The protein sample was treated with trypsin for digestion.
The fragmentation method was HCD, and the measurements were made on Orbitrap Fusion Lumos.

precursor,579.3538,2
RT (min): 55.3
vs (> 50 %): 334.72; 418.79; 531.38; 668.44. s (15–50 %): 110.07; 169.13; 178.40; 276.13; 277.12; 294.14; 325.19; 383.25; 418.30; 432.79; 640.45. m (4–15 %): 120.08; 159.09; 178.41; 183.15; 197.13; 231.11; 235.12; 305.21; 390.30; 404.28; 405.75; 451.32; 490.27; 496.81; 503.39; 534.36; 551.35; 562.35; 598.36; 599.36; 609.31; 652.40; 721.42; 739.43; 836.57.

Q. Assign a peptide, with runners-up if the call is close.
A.
  [+304.2071]-LIHPVQF (confident)

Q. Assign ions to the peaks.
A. [(110.07, "immonium H"), (120.08, "immonium F"), (169.13, "int(PV-CO)"), (197.13, "int(PV)"), (235.12, "int(HP)"), (276.13, "y2-H2O"), (277.12, "y2-NH3"), (294.14, "y2"), (305.21, "tag ion"), (325.19, "int(PVQ)"), (383.25, "b4²⁺"), (390.30, "a1"), (418.30, "b1"), (432.79, "b5²⁺"), (490.27, "y4"), (496.81, "b6²⁺"), (503.39, "a2"), (531.38, "b2"), (640.45, "a3"), (668.44, "b3")]

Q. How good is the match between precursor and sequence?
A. A theoretical m/z of 579.3537 puts the error at +0.1 ppm.

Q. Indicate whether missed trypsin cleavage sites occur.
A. None.

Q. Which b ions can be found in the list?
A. b1, b2, b3, b4, b5 and b6.

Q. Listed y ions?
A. y2 and y4.